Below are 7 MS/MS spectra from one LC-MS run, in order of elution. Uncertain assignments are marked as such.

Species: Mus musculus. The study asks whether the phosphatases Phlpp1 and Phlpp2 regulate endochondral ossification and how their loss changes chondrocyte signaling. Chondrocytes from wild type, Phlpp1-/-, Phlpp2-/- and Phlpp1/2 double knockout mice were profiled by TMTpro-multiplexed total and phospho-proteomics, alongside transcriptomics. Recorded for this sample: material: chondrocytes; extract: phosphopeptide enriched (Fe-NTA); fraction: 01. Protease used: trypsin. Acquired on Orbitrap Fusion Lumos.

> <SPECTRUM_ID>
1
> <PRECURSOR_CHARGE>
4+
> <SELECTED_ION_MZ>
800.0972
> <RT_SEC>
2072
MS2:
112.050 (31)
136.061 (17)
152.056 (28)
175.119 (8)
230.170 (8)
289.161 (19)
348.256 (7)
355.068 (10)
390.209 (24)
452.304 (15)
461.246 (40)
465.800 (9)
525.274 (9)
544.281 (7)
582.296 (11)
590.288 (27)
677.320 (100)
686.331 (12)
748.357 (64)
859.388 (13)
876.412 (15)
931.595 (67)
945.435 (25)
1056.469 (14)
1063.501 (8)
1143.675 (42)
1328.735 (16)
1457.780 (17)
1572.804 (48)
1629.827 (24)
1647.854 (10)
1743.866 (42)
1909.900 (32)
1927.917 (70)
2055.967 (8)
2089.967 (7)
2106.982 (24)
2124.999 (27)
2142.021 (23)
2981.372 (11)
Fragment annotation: [(175.119, "y1"), (289.161, "y3"), (390.209, "y4"), (461.246, "y5"), (590.288, "y6"), (677.320, "y7"), (748.357, "y8"), (876.412, "y9"), (931.595, "b3"), (1143.675, "b5"), (525.274, "b9+++"), (544.281, "b10+++"), (582.296, "b11+++"), (859.388, "y9-NH3"), (945.435, "y10-H3PO4")]
ID: [TMTpro]-GK[TMTpro]HPDGEEDGNS[Phospho]DQS[Phospho]QASEATGGR
Probability correct: 99%
Modifications: a TMTpro tag on the N-terminus, a TMTpro tag on K2, phosphorylation on S12 and phosphorylation on S15
Chemical formula: C109[13C]14H197N35[15N]4O56P2
Calculated monoisotopic mass: 3196.3593 Da
Mass error: +0.1 ppm
Share of listed intensity explained: 48%
Protein's organism: Mus musculus
Measured neutral mass: 3196.360 Da

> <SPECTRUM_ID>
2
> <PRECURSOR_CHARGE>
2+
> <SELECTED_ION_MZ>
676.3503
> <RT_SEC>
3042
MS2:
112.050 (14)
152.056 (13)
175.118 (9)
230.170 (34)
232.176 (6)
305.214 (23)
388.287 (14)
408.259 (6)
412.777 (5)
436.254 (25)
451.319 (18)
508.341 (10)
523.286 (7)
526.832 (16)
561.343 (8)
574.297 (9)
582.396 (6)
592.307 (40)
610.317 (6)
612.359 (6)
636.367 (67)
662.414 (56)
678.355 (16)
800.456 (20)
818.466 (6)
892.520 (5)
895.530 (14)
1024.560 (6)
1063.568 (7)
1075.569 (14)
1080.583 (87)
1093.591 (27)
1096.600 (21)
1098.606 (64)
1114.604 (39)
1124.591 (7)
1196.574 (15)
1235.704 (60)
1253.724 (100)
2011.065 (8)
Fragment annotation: [(451.319, "y1"), (508.341, "y2"), (662.414, "y4"), (436.254, "b1"), (523.286, "b2"), (818.466, "y6-H3PO4"), (592.307, "b3-H3PO4"), (408.259, "a1"), (305.214, "whole tag")]
ID: [TMTpro]-MSS[Phospho]PGGK[TMTpro]
Probability correct: 99%
Modifications: a TMTpro tag on the N-terminus, phosphorylation on S3 and a TMTpro tag on K7
Chemical formula: C42[13C]14H97N10[15N]4O19PS
Calculated monoisotopic mass: 1350.6864 Da
Mass error: -0.2 ppm
Share of listed intensity explained: 21%
Protein's organism: Mus musculus
Measured neutral mass: 1350.686 Da

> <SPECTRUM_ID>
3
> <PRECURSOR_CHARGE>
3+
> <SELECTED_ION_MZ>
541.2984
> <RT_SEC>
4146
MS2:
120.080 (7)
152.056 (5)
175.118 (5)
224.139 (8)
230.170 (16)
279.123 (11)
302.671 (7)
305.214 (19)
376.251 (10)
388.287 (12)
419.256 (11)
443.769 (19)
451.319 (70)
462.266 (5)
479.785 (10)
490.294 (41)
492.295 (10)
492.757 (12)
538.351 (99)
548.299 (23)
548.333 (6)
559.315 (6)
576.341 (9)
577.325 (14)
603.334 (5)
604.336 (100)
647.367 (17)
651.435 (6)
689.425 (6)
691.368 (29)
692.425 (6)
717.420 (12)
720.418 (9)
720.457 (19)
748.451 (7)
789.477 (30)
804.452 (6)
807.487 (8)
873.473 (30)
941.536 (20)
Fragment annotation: [(451.319, "y1"), (538.351, "y2"), (651.435, "y3"), (376.251, "b1"), (490.294, "b2"), (604.336, "b3"), (717.420, "b4"), (804.452, "b5"), (720.457, "y4-H3PO4"), (807.487, "y5-H3PO4"), (873.473, "b6-H3PO4"), (576.341, "a3"), (689.425, "a4"), (305.214, "whole tag")]
ID: [TMTpro]-ANNLSS[Phospho]LSK[TMTpro]
Probability correct: 95%
Modifications: a TMTpro tag on the N-terminus, phosphorylation on S6 and a TMTpro tag on K9
Chemical formula: C54[13C]14H119N14[15N]4O24P
Calculated monoisotopic mass: 1620.8733 Da
Mass error: +0.0 ppm
Share of listed intensity explained: 59%
Protein's organism: Mus musculus
Measured neutral mass: 1620.873 Da

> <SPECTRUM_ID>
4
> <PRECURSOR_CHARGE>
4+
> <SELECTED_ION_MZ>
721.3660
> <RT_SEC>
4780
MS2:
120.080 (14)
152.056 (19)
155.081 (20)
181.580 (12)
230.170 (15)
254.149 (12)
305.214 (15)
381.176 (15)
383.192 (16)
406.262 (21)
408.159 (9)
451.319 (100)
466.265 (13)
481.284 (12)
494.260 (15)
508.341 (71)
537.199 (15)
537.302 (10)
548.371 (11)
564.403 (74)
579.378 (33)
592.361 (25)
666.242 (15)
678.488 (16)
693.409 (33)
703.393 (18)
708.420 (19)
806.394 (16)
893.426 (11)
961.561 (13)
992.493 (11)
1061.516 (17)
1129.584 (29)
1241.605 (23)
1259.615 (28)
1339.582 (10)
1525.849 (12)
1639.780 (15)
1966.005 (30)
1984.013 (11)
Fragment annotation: [(451.319, "y1"), (508.341, "y2"), (579.378, "y3"), (708.420, "y4"), (961.561, "y7"), (481.284, "y7++"), (1525.849, "y13"), (806.394, "b6"), (893.426, "b7"), (992.493, "b8"), (1061.516, "b9-H3PO4"), (1259.615, "b11-H3PO4"), (1339.582, "b11-H2O"), (1639.780, "b15-H3PO4"), (155.081, "int. PG"), (254.149, "int. PGV"), (381.176, "int. PPEG"), (383.192, "int. PGVE"), (494.260, "int. PPEGL"), (305.214, "whole tag")]
ID: [TMTpro]-SQGGGDSVS[Phospho]PTPPEGLAPGVEAGK[TMTpro]
Probability correct: 85%
Modifications: a TMTpro tag on the N-terminus, phosphorylation on S9 and a TMTpro tag on K24
Chemical formula: C108[13C]14H199N28[15N]4O45P
Calculated monoisotopic mass: 2881.4356 Da
Mass error: -0.2 ppm
Share of listed intensity explained: 53%
Protein's organism: Mus musculus
Measured neutral mass: 2881.435 Da

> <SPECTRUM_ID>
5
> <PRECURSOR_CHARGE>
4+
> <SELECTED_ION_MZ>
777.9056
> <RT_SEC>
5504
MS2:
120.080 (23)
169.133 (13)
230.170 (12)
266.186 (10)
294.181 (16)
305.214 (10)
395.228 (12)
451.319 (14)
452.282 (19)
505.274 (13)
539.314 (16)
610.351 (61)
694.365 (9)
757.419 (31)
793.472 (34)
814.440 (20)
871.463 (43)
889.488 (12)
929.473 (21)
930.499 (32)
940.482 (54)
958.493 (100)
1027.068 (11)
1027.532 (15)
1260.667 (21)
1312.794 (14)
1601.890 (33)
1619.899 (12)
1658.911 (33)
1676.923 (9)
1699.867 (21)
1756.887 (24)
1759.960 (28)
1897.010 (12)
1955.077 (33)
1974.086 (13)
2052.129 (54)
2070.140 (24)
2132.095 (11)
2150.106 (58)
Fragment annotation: [(451.319, "y1"), (793.472, "y5"), (694.365, "y10++"), (1699.867, "y14"), (1756.887, "y15"), (929.473, "y16++"), (1027.532, "y18++"), (452.282, "b1"), (539.314, "b2"), (610.351, "b3"), (757.419, "b4"), (814.440, "b5"), (871.463, "b6"), (958.493, "b7"), (1601.890, "y14-H3PO4"), (1658.911, "y15-H3PO4"), (1759.960, "y16-H3PO4"), (1027.068, "y19-H3PO4++"), (940.482, "b7-H2O"), (930.499, "a7"), (294.181, "int. PPV"), (395.228, "int. PPVT"), (120.080, "Imm-F"), (305.214, "whole tag")]
ID: [TMTpro]-FSAFGGSPPVTGPGSAS[Phospho]ALRSPTSGK[TMTpro]
Probability correct: 70%
Close rivals: [TMTpro]-FSAFGGSPPVTGPGSASALRS[Phospho]PTSGK[TMTpro] (20%); [TMTpro]-FSAFGGSPPVTGPGS[Phospho]ASALRSPTSGK[TMTpro] (5%)
The fragments leave the site open.
Protein's organism: Mus musculus
Measured neutral mass: 3107.593 Da

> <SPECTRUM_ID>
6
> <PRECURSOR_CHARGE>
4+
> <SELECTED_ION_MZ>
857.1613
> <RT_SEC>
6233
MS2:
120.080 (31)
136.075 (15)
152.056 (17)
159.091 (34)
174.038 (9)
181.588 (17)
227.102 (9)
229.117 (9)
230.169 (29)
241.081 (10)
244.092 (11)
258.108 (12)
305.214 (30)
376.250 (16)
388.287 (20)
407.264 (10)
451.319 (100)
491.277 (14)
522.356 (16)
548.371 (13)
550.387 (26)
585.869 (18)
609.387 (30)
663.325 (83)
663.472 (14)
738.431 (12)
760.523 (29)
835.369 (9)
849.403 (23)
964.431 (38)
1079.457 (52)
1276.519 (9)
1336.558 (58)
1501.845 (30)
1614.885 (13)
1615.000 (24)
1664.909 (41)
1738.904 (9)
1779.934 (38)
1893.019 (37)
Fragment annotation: [(451.319, "y1"), (522.356, "y2"), (609.387, "y3"), (738.431, "y4"), (585.869, "y5++"), (376.250, "b1"), (491.277, "b2"), (663.325, "b4"), (849.403, "b5"), (964.431, "b6"), (1079.457, "b7"), (1336.558, "b9"), (1501.845, "y8-H3PO4"), (1664.909, "y9-H3PO4"), (1779.934, "y10-H3PO4"), (1893.019, "y11-H3PO4"), (229.117, "int. EV"), (244.092, "int. DQ"), (258.108, "int. QE"), (120.080, "Imm-F"), (136.075, "Imm-Y"), (159.091, "Imm-W"), (305.214, "whole tag")]
ID: [TMTpro]-ADGDWDDQEVLDYFS[Phospho]DK[TMTpro]ESAK[TMTpro]
Probability correct: 98%
Modifications: a TMTpro tag on the N-terminus, phosphorylation on S15, a TMTpro tag on K17 and a TMTpro tag on K21
Chemical formula: C129[13C]21H225N28[15N]6O54P
Calculated monoisotopic mass: 3424.6170 Da
Mass error: -0.3 ppm
Share of listed intensity explained: 74%
Protein's organism: Mus musculus
Measured neutral mass: 3424.616 Da

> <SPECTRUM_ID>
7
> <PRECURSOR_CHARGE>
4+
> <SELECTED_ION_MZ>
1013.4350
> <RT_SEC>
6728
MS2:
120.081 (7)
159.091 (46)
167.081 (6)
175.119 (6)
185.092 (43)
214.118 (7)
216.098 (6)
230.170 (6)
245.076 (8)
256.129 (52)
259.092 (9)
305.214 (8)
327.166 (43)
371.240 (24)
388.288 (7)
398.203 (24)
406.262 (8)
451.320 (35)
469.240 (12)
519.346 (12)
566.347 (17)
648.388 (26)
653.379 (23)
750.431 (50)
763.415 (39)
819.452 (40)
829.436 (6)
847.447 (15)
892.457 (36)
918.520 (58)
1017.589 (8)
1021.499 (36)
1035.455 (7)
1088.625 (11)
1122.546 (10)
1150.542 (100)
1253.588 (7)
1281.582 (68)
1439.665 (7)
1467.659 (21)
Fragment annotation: [(451.320, "y1"), (566.347, "y2"), (653.379, "y3"), (750.431, "y4"), (406.262, "b1"), (519.346, "b2"), (648.388, "b3"), (763.415, "b4"), (892.457, "b5"), (1021.499, "b6"), (1150.542, "b7"), (1281.582, "b8"), (1467.659, "b9"), (819.452, "y5-H3PO4"), (918.520, "y6-H3PO4"), (1017.589, "y7-H3PO4"), (1088.625, "y8-H3PO4"), (1122.546, "a7"), (1253.588, "a8"), (1439.665, "a9"), (167.081, "int. PS-H2O"), (185.092, "int. PS"), (216.098, "int. NT"), (245.076, "int. ED"), (259.092, "int. EE"), (120.081, "Imm-F"), (159.091, "Imm-W"), (305.214, "whole tag")]
ID: [TMTpro]-TLEDEEEMWFNTDEDDMEDGEAVVS[Phospho]PSDK[TMTpro]
Probability correct: 99%
Modifications: a TMTpro tag on the N-terminus, phosphorylation on S25 and a TMTpro tag on K29
Chemical formula: C155[13C]14H255N34[15N]4O70PS2
Calculated monoisotopic mass: 4049.7092 Da
Mass error: +0.4 ppm
Share of listed intensity explained: 78%
Protein's organism: Mus musculus
Measured neutral mass: 4049.711 Da